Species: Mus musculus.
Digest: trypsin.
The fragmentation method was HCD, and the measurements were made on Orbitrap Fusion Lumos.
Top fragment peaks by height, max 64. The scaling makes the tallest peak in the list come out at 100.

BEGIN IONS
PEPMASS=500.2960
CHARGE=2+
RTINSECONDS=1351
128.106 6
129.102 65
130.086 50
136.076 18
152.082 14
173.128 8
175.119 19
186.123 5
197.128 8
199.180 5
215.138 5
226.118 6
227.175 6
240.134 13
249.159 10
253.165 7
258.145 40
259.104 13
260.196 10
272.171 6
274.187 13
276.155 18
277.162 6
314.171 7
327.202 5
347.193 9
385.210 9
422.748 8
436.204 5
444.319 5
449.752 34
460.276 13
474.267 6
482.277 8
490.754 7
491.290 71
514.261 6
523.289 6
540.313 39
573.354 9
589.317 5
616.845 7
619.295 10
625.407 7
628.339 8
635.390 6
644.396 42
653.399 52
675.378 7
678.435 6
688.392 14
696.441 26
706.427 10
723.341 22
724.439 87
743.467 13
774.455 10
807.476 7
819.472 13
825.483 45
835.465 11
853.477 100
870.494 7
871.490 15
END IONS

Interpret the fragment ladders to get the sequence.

The uncharged mass of the precursor at m/z 500.2960 (2+) is 998.577 Da.

y series, read from the C-terminus, starting from water plus a proton (19.018):
y2 276.155: +257.137 = a gap, perhaps E + K, or R + T
y3 347.193: +71.038 = A
y4 460.276: +113.083 = L/I
y5 589.317: +129.041 = E
y6 688.392: +99.075 = V
From the last y ion to the whole peptide (MH+): 311.19 = an unresolved gap

Stepping through the b ions from the N-terminus, beginning from a proton (1.007):
b? 540.313: +539.306 = an unresolved gap
b? 653.399: +113.086 = L/I
b? 724.439: +71.040 = A
b? 853.477: +129.038 = E
Delta mass, final b ion to full peptide (MH+ minus water): 128.10 = K

Partial sequence: (311.19 Da)VELAEK. I and L are not distinguished.

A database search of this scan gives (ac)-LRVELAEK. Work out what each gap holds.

311.19 = (ac)-LR (calculated 311.196)
The whole peptide comes to 998.576 Da, against 998.577 measured.

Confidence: 90%
Labelled peaks: a1 (128.11); y1-18 (129.10); y1-17 (130.09); y2-18 (258.15); y2 (276.16); int ELA (314.17); b5^2+ (327.20); y3 (347.19); y7^2+ (422.75); y4 (460.28); p-18^2+ (491.29); b4-17 (523.29); b4 (540.31); y5 (589.32); a5 (625.41); b5-18 (635.39); b5 (653.40); y6 (688.39); a6 (696.44); b6-18 (706.43); b6 (724.44); a7 (825.48); b7-18 (835.47); b7 (853.48)